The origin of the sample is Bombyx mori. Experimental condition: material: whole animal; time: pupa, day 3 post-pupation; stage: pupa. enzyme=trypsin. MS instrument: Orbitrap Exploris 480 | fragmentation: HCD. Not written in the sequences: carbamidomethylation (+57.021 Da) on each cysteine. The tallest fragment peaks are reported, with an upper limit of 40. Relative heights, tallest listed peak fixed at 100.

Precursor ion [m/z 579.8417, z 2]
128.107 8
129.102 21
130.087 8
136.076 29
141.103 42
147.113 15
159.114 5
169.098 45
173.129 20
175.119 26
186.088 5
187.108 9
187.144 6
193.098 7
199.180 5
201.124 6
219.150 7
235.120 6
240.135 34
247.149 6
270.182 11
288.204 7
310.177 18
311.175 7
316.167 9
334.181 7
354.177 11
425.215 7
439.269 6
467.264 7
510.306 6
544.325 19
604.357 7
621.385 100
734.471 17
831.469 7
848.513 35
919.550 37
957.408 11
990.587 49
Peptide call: APAANLPHVLR
Confidence: very strong, 99%
Also possible: -
Mass error: +1.7 ppm
Matched intensity: 67%
Cleavages seen: 8 of 10
Taxon: Bombyx mori
Precursor neutral mass: 1157.669 Da
Order taken from the database: P7-V9
Peak annotations:
128.107 8 none
129.102 21 none
130.087 8 none
136.076 29 none
141.103 42 a2
147.113 15 none
159.114 5 none
169.098 45 b2
173.129 20 none
175.119 26 y1
186.088 5 internal AN
187.108 9 none
187.144 6 none
193.098 7 none
199.180 5 none
201.124 6 none
219.150 7 none
235.120 6 internal PH
240.135 34 b3
247.149 6 none
270.182 11 none
288.204 7 y2
310.177 18 none
311.175 7 b4
316.167 9 none
334.181 7 none
354.177 11 internal PAAN
425.215 7 b5
439.269 6 none
467.264 7 internal PAANL
510.306 6 none
544.325 19 y10^2
604.357 7 y5-NH3
621.385 100 y5
734.471 17 y6
831.469 7 none
848.513 35 y7
919.550 37 y8
957.408 11 none
990.587 49 y9